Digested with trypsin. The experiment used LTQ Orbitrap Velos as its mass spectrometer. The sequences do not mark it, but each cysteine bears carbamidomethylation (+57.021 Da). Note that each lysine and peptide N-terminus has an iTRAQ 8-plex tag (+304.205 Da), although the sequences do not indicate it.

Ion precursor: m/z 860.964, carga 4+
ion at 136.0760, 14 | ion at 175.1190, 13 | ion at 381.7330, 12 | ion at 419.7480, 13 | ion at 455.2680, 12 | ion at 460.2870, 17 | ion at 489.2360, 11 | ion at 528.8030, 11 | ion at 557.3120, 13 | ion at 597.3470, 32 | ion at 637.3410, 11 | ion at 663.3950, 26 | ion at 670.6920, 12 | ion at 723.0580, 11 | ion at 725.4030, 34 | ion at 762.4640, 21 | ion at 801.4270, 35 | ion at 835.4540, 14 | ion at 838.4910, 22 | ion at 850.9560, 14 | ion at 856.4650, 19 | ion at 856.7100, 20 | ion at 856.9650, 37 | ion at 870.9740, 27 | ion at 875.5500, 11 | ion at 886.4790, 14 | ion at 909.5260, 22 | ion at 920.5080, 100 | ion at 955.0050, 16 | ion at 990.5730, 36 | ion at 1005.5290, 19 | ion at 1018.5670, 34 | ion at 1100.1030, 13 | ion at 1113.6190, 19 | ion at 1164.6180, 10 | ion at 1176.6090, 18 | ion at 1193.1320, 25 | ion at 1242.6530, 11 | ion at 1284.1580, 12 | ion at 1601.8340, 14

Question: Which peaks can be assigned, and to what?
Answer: 175.1190 (y1 +R), 460.2870 (y4 +SVV), 597.3470 (y5 +H), 725.4030 (y6 +Q), 838.4910 (y7 +L), 419.7480 (y7 2+), 909.5260 (y8 +A), 455.2680 (y8 2+), 528.8030 (y9 2+ +F), 1113.6190 (y10 +G), 557.3120 (y10 2+), 1242.6530 (y11 +E), 1601.8340 (y14 +PVY), 801.4270 (y14 2+), 850.9560 (y15 2+ +V), 886.4790 (y16 2+ +A), 955.0050 (y17 2+ +H), 1005.5290 (y18 2+ +T), 670.6920 (y18 3+), 1176.6090 (y22 2+), 663.3950 (b4), 762.4640 (b5 +V), 875.5500 (b6 +L), 990.5730 (b7 +D), 835.4540 (b14 2+), 870.9740 (b15 2+ +A), 920.5080 (b16 2+ +V), 1018.5670 (b18 2+ +PV), 1100.1030 (b19 2+ +Y), 1164.6180 (b20 2+ +E), 1193.1320 (b21 2+ +G), 856.4650 (parent-H2O 4+), 856.7100 (parent-NH3 4+), 489.2360 (PVYE internal), 136.0760 (imm(Y)), 856.9650 (parent-NH3 4+ M+1)

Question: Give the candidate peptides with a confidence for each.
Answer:
1. TTGVVLDVGEGVTHAVPVYEGFALQHSVVR - 99%

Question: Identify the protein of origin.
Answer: Actin (PTTT1_LOCUS43983, A0A8J9T465), residues 62 to 91.

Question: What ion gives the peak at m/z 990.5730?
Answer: The ion at m/z 990.5730 is b7, corresponding to the first 7 residues (TTGVVLD), charge 1+.

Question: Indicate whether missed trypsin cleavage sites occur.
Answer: No, none.